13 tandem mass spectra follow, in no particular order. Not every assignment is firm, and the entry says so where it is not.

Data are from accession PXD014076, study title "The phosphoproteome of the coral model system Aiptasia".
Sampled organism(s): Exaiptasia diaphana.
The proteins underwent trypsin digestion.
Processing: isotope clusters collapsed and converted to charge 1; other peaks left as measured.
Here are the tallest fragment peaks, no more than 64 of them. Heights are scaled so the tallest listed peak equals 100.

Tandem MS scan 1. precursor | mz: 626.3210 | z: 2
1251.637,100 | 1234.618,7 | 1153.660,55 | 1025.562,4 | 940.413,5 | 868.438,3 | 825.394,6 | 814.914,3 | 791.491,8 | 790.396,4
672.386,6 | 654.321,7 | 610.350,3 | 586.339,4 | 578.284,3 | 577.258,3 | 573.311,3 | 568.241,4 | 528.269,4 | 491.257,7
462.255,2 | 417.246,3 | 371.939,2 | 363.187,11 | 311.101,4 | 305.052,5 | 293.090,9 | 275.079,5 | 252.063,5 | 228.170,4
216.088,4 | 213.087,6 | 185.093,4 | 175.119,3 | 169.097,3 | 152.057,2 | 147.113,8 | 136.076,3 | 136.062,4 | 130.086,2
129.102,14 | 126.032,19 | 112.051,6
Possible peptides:
#1 KGNLS(+79.97)PIVSEK (90%)
Assignments:
precursor	1251.637
y(1)-H2O	129.102
y(3)	363.187
y(1)	147.113
y(6)	672.386
y(10)-H3PO4	1025.562
b(7)	790.396
b(2)-NH3	169.097
y(4)	462.255
y(1)-NH3	130.086

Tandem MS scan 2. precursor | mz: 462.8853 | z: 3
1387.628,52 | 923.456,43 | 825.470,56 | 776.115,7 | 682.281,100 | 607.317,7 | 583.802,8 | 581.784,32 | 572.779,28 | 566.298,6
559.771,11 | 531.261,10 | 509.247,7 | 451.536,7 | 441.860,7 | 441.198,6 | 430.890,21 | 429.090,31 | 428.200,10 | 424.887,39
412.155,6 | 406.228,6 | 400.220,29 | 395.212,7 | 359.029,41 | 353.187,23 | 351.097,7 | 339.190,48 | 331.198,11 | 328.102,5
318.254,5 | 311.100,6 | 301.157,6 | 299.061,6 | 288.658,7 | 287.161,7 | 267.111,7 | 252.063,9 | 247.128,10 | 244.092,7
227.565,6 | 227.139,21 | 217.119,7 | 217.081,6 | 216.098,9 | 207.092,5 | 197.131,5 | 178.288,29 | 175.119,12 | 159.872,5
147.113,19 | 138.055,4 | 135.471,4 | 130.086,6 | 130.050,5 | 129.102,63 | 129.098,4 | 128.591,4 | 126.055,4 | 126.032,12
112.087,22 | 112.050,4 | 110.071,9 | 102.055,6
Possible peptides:
#1 NEHKPVPSS(+79.97)PSK (80%)
#2 NEHKPVPS(+79.97)SPSK (15%)
#3 NEHKPVPSSPS(+79.97)K (5%)
Assignments for the leading candidate:
y(6)	682.281
y(1)-H2O	129.102
y(4)-H3PO4	400.220
b(6)²⁺	353.187
y(1)	147.113
y(3)	331.198
a(2)	216.098
immonium H	110.071
b(4)	509.247
y(2)-NH3	217.119
b(2)	244.092
immonium E	102.055
y(1)-NH3	130.086

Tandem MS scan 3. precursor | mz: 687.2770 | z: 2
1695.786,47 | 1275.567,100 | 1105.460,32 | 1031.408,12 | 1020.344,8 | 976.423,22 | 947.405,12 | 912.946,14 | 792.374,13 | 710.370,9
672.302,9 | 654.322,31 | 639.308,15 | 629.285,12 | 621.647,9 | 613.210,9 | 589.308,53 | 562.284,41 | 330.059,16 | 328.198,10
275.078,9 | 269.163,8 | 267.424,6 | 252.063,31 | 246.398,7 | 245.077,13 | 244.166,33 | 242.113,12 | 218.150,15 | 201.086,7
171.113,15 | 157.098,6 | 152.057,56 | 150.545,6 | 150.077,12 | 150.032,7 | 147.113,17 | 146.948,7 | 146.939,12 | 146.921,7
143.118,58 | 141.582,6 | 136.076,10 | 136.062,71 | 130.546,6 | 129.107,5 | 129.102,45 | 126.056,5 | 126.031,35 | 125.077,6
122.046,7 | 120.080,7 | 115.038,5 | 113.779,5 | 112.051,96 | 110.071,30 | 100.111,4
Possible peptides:
#1 GLES(+79.97)DTESEQAK (99%)
Assignments:
a(2)	143.118
y(1)-H2O	129.102
y(5)	562.284
y(10)-H3PO4	1105.460
y(9)-H3PO4	976.423
y(1)	147.113
b(2)	171.113
y(2)	218.150
y(7)	792.374
y(3)-H2O	328.198

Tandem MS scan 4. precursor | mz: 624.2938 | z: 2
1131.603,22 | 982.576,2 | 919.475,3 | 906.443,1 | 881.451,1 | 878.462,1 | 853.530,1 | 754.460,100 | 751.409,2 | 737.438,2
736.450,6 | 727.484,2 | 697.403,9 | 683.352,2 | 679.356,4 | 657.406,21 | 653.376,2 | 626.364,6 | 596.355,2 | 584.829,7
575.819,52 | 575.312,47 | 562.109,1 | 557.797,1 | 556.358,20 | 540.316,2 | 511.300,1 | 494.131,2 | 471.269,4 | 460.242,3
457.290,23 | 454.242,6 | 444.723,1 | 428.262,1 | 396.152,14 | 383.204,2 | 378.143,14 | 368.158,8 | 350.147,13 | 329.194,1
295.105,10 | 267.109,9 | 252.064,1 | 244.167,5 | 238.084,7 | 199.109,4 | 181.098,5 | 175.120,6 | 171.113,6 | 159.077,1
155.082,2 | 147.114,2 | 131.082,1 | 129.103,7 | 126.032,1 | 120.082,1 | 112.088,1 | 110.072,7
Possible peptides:
#1 (-17.03)-QS(+79.97)GGTPTVGRPK (98%)
Assignments:
y(7)	754.460
precursor-H3PO4²⁺ isotope	575.819
precursor-H3PO4²⁺	575.312
y(4)	457.290
y(6)	657.406
y(5)	556.358
b(5)-H3PO4	396.152
b(4)-H3PO4	295.105
b(3)-H3PO4	238.084
y(1)-H2O	129.103
y(7)-H2O	736.450
int. TP-CO	171.113
int. TP-H2O	181.098
y(2)	244.167
int. TP	199.109
y(1)	147.114
y(7)-NH3	737.438
b(5)	494.131
immonium R-NH3	112.088
int. GT-CO	131.082
y(8)²⁺	428.262
int. PTVGR	511.300
b(10)-H3PO4	906.443
int. GT	159.077

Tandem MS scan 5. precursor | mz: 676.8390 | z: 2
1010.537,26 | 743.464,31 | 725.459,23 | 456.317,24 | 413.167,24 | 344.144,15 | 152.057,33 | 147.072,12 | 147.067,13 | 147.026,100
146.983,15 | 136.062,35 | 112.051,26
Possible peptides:
#1 DDIS(+79.97)VSSLPIVK (60%)
#2 DDISVS(+79.97)SLPIVK (15%)
#3 DDISVSS(+79.97)LPIVK (15%)
Assignments for the leading candidate:
y(7)	743.464
y(4)	456.317
b(4)-H3PO4	413.167
y(7)-H2O	725.459
b(3)	344.144

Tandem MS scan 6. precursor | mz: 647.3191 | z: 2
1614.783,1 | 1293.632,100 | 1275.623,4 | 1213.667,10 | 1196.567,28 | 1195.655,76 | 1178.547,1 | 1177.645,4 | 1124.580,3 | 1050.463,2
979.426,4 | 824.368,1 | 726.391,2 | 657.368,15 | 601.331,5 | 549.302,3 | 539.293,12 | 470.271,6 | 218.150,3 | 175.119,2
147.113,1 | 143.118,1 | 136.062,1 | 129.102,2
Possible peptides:
#1 VRVDS(+79.97)PSAQVR (90%)
Assignments:
precursor	1293.632
y(6)	657.368
b(5)-H3PO4	539.293
b(4)	470.271
y(7)-H3PO4	726.391
y(1)	175.119
y(7)	824.368

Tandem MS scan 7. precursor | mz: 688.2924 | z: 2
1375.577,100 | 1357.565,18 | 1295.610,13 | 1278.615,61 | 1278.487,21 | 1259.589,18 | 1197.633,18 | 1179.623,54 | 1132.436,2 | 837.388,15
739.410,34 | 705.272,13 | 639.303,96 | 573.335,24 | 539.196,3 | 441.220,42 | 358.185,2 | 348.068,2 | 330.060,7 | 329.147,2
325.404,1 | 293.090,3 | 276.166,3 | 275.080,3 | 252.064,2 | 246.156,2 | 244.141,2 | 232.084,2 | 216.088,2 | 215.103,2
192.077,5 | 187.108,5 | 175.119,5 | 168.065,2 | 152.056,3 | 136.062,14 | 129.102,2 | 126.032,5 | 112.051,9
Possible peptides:
#1 RSNT(+79.97)PS(+79.97)PSLTR (99%)
Assignments:
precursor	1375.577
precursor-H3PO4²⁺	639.303
b(4)-H3PO4	441.220
y(7)-H3PO4	739.410
y(5)	573.335
y(7)	837.388
b(6)-H3PO4	705.272
y(1)	175.119
y(2)	276.166
b(4)	539.196
b(2)	244.141
b(3)	358.185
y(9)	1132.436

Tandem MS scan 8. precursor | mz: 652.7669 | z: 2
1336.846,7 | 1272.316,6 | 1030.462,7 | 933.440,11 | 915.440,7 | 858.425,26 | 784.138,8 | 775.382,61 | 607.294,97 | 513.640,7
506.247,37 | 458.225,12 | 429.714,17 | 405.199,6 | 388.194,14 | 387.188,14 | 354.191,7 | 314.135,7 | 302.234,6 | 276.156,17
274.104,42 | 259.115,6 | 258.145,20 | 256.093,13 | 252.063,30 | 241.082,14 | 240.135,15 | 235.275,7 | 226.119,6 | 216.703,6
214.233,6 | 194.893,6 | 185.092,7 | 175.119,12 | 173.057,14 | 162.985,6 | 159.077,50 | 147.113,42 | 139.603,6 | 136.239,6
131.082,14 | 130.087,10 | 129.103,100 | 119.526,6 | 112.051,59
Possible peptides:
#1 TGDGTS(+79.97)VTTEEK (98%)
Assignments:
y(1)-H2O	129.103
y(5)	607.294
y(7)-H3PO4	775.382
b(2)	159.077
b(3)	274.104
y(1)	147.113
y(4)	506.247
y(2)-H2O	258.145
y(2)	276.156
y(7)-H3PO4²⁺	388.194
y(3)-H2O	387.188
a(2)	131.082
int. GD	173.057
b(3)-H2O	256.093
y(1)-NH3	130.087
y(3)	405.199

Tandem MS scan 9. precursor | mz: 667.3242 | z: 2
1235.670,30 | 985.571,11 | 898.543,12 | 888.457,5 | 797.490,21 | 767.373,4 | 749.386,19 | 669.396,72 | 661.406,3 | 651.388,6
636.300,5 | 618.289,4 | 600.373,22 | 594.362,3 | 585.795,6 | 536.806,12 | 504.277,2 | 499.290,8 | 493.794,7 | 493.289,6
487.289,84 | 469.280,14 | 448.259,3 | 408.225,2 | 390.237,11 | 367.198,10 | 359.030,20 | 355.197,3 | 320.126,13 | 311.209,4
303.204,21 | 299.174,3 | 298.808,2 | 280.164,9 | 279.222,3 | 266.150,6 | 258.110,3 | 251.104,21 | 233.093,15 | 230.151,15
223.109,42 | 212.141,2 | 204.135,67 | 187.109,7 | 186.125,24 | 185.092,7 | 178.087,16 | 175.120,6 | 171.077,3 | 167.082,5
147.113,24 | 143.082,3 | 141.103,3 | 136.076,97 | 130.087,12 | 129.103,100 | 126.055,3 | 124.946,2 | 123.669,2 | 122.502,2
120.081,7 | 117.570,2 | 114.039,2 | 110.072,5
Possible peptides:
#1 YSSTKS(+79.97)LPSVGK (99%)
Assignments:
y(1)-H2O	129.103
immonium Y	136.076
y(5)	487.289
y(7)-H3PO4	669.396
y(2)	204.135
a(2)	223.109
y(2)-H2O	186.125
y(1)	147.113
y(6)	600.373
y(3)	303.204
y(8)-H3PO4	797.490
b(2)	251.104
b(7)-H3PO4	749.386
int. TK	230.151
b(2)-H2O	233.093
y(5)-H2O	469.280
b(3)-H2O	320.126
y(9)-H3PO4	898.543
y(1)-NH3	130.087
y(11)-H3PO4²⁺	536.806
y(10)-H3PO4	985.571
y(4)	390.237
y(2)-NH3	187.109
int. PS	185.092
y(10)-H3PO4²⁺ isotope	493.794
y(11)²⁺	585.795
y(10)-H3PO4²⁺	493.289
b(6)-H3PO4	636.300
int. PS-H2O	167.082
y(7)	767.373
int. TK-H2O	212.141

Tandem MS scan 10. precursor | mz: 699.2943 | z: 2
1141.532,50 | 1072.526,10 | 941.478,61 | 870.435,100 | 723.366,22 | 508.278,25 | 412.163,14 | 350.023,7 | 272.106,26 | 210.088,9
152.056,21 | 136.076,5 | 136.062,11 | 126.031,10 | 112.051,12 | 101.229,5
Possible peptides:
#1 ASS(+79.97)MAFNTPTYK (50%)
#2 AS(+79.97)SMAFNTPTYK (50%)
Assignments for the leading candidate:
y(7)	870.435
y(8)	941.478
y(10)-H3PO4	1141.532
y(4)	508.278
y(6)	723.366
y(9)	1072.526
immonium Y	136.076

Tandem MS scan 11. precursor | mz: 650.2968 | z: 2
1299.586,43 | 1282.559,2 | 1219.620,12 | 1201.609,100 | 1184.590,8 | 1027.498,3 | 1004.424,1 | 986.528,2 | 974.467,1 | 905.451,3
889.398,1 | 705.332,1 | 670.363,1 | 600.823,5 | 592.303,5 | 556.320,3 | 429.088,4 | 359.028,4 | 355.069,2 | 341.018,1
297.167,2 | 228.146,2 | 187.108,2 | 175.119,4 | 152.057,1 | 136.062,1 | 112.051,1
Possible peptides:
#1 RAS(+79.97)TVGINMDR (90%)
Assignments:
precursor	1299.586
y(1)	175.119
b(10)-H3PO4	1027.498
y(8)	905.451
b(3)-H3PO4	297.167
b(2)	228.146
y(9)-H3PO4	974.467
y(6)	705.332

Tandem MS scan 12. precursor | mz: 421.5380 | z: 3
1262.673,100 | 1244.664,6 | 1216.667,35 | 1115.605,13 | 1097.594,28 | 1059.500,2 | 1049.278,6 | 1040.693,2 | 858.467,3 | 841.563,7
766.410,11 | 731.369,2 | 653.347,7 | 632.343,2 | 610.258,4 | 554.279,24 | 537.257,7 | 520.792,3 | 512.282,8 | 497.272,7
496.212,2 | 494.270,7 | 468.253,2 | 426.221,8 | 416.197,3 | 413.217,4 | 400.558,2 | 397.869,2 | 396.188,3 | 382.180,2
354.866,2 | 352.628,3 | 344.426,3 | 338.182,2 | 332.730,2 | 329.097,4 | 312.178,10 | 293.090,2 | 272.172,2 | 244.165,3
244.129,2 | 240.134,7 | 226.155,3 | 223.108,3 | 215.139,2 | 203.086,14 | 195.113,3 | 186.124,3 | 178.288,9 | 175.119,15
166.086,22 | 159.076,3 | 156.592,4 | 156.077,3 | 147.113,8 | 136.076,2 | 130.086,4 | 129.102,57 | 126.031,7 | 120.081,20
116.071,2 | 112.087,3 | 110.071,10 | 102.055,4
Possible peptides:
#1 KTS(+79.97)NVVQNHR (65%)
#2 KT(+79.97)SNVVQNHR (35%)
Assignments for the leading candidate:
y(4)	554.279
y(1)	175.119
y(2)	312.178
immonium H	110.071
b(5)-H3PO4	512.282
y(3)	426.221
y(4)-NH3	537.257
y(5)	653.347
b(4)-H3PO4	413.217
y(2)²⁺	156.592
b(5)	610.258
immonium R-NH3	112.087

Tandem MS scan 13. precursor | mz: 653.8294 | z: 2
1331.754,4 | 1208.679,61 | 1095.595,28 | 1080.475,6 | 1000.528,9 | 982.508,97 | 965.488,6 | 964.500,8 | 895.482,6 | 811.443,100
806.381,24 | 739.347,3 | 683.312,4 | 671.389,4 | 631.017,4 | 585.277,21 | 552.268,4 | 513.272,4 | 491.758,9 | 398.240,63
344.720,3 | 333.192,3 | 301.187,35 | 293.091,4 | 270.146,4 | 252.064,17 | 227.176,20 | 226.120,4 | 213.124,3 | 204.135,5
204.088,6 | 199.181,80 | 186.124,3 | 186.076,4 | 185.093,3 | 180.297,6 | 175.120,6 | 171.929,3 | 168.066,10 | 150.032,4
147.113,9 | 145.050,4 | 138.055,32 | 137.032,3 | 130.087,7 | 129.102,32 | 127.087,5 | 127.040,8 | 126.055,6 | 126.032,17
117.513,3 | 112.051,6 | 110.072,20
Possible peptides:
#1 LLSSNRAS(+79.97)PPGK (98%)
Assignments:
b(8)-H3PO4	811.443
y(10)-H3PO4	982.508
a(2)	199.181
y(4)	398.240
y(3)	301.187
y(1)-H2O	129.102
y(11)-H3PO4	1095.595
b(2)	227.176
y(10)-H3PO4²⁺	491.758
y(1)	147.113
y(1)-NH3	130.087
y(10)	1080.475
y(9)-H3PO4	895.482
y(2)	204.135
b(10)²⁺	552.268
b(6)	671.389
y(2)-H2O	186.124